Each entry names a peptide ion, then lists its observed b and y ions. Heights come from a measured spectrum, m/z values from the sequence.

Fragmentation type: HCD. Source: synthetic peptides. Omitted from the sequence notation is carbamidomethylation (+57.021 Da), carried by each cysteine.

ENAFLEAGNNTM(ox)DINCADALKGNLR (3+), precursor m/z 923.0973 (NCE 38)
175.119;50% = y1
244.093;87% = b2
288.203;20% = y2
315.130;82% = b3
402.246;7% = y3
459.267;92% = y4
575.282;5% = b5
587.362;60% = y5
616.314;5% = y11^2
700.446;33% = y6
771.484;100% = y7
886.510;29% = y8
957.548;29% = y9
1117.578;34% = y10
1231.621;63% = y11
1344.705;19% = y12
1459.732;15% = y13

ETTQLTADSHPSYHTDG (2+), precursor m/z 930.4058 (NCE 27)
429.173;18% = y4
460.204;24% = b4
573.288;25% = b5
776.321;87% = y7
784.852;21% = b14^2
815.361;18% = y15^2
835.376;21% = b15^2
892.890;12% = b16^2
913.380;27% = y8
1000.412;36% = y9
1084.491;19% = b10
1115.439;28% = y10
1186.476;43% = y11
1287.524;100% = y12
1400.608;40% = y13

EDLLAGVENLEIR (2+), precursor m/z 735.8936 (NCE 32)
175.119;10% = y1
245.077;41% = b2
288.203;11% = y2
358.161;40% = b3
417.246;5% = y3
471.245;5% = b4
530.330;2% = y4
542.282;4% = b5
599.304;2% = b6
644.373;12% = y5
773.415;30% = y6
872.484;13% = y7
929.505;94% = y8
1000.542;100% = y9
1113.626;26% = y10
1226.710;4% = y11

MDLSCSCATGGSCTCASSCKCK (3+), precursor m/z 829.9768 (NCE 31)
147.113;7% = y1
247.075;85% = b2
298.138;5% = y4^2
307.143;22% = y2
360.159;30% = b3
435.238;10% = y3
447.191;12% = b4
551.228;5% = y9^2
595.269;10% = y4
631.243;9% = y10^2
674.759;10% = y11^2
682.301;14% = y5
703.270;9% = y12^2
731.781;36% = y13^2
769.333;24% = y6
782.305;55% = y14^2
817.823;36% = y15^2
840.370;22% = y7
897.838;50% = y16^2
941.354;79% = y17^2
1000.401;15% = y8
1021.370;62% = y18^2
1064.886;100% = y19^2
1101.449;16% = y9
1121.428;26% = y20^2
1178.941;20% = y21^2
1261.479;13% = y10
1348.511;9% = y11
1405.533;10% = y12
1462.554;29% = y13
1563.602;17% = y14
1634.639;8% = y15

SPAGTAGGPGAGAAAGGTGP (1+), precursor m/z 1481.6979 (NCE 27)
388.183;2% = y5
414.198;3% = b5
459.220;2% = y6
485.235;3% = b6
530.257;3% = y7
599.278;9% = b8
601.294;4% = y8
658.315;12% = y9
729.353;3% = y10
753.353;7% = b10
824.390;46% = b11
881.411;11% = b12
883.427;100% = y12
940.448;45% = y13
952.448;34% = b13
997.470;57% = y14
1023.485;44% = b14
1068.507;18% = y15
1094.522;51% = b15
1151.544;17% = b16
1169.555;4% = y16
1208.565;18% = b17
1226.576;18% = y17
1297.613;12% = y18
1309.613;26% = b18
1366.635;22% = b19
1394.666;7% = y19

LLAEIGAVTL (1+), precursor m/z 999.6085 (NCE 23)
227.175;1% = b2
233.150;1% = y2
298.213;1% = b3
332.218;1% = y3
403.255;1% = y4
427.255;17% = b4
460.277;3% = y5
540.339;18% = b5
573.361;11% = y6
597.361;10% = b6
668.398;47% = b7
702.403;4% = y7
767.466;100% = b8
773.440;4% = y8
868.514;29% = b9
886.524;1% = y9

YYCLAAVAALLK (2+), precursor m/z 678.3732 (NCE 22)
147.113;12% = y1
260.197;11% = y2
327.134;84% = b2
373.281;10% = y3
444.318;21% = y4
487.165;98% = b3
515.310;75% = y10^2
596.842;25% = y11^2
600.249;28% = b4
614.424;34% = y6
671.286;30% = b5
685.461;77% = y7
742.323;15% = b6
756.498;100% = y8
841.391;10% = b7
869.582;62% = y9
912.428;6% = b8
983.466;4% = b9
1029.613;99% = y10
1096.550;4% = b10
1192.676;4% = y11
1209.634;3% = b11